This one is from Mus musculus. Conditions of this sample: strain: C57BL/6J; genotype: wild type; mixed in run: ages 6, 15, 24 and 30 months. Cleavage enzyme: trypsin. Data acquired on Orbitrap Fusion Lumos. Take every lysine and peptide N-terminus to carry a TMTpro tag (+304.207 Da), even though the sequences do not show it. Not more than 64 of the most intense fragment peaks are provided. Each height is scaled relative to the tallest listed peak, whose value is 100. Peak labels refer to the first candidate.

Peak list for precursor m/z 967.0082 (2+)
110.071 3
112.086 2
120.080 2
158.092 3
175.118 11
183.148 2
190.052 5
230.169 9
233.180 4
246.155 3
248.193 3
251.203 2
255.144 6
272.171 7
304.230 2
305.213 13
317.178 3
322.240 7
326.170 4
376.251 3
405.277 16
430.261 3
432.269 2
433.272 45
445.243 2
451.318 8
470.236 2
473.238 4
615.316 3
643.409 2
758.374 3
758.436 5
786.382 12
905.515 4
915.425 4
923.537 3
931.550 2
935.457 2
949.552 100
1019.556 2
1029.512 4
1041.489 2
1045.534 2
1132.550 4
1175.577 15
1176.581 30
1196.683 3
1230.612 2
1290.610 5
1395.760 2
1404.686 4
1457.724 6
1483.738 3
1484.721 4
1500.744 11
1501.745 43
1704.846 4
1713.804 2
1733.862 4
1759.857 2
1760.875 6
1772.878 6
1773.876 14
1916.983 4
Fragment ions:
y_1 175.118
y_2 272.171
y_5 615.316
y_7 786.382
y_8 915.425
y_10 1175.577
y_11 1290.610
y_13 1500.744
b_1 433.272
b_3 643.409
b_4 758.436
y_1-17 158.092
y_2-17 255.144
y_4-17 470.236
a_1 405.277
internal-PLD 326.170
internal-PLDF 473.238
R-17 immonium 112.086
F immonium 120.080
tag ion 305.213
Assignment: QPLDFIEGNQNTPR - 0.99
PTMs: only the fixed ones; Elemental formula: C78[13C]7H134N22[15N]2O27; Monoisotopic mass: 1932.0026 Da; Intensity explained: 34%; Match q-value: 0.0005; From protein: Inactive phospholipase C-like protein 1 (Plcl1, Q3USB7); Species: Mus musculus; Measured neutral mass: 1932.002 Da